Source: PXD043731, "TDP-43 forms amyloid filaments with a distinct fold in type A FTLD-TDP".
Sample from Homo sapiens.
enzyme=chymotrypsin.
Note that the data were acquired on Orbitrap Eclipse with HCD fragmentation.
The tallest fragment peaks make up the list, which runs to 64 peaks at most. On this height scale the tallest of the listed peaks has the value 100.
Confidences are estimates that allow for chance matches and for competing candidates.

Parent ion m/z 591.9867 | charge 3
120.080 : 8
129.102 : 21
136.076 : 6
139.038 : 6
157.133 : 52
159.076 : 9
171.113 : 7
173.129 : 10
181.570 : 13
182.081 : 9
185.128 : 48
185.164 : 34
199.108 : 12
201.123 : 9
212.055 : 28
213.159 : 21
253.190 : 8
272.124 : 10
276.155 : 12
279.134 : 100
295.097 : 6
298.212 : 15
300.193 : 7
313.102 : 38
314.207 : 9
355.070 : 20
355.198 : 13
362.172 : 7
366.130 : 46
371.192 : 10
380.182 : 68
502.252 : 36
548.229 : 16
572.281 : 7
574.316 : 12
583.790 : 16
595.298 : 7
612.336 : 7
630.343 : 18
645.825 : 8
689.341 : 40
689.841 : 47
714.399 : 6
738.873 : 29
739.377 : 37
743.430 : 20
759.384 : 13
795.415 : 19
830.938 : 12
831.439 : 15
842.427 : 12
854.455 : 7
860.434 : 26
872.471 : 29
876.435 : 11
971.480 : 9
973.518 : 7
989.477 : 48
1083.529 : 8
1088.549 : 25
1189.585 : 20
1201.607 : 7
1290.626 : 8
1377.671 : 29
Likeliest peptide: IAIVSTTVETKEPEKE (0.98)
PTMs: none; Precursor error: -1.4 ppm; Explained intensity: 47%; Bonds covered: 12 of 15; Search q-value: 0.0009; Measured neutral mass: 1772.938 Da; Order taken from the database: K11-E12, P13-E14, K15-E16
Peak labels: 157.133 a2, 185.128 b2, 276.155 y2, 298.212 b3, 300.193 int. IVS, 355.198 int. KEP, 371.192 y6-H2O++, 502.252 y4, 595.298 y10++, 645.825 y11++, 689.341 y12++, 689.841 y12++ isotope, 738.873 y13++, 739.377 y13++ isotope, 759.384 y6, 795.415 y14++, 830.938 y15++, 831.439 y15++ isotope, 842.427 y7-H2O, 860.434 y7, 971.480 y8-H2O, 989.477 y8, 1088.549 y9, 1189.585 y10, 1290.626 y11, 1377.671 y12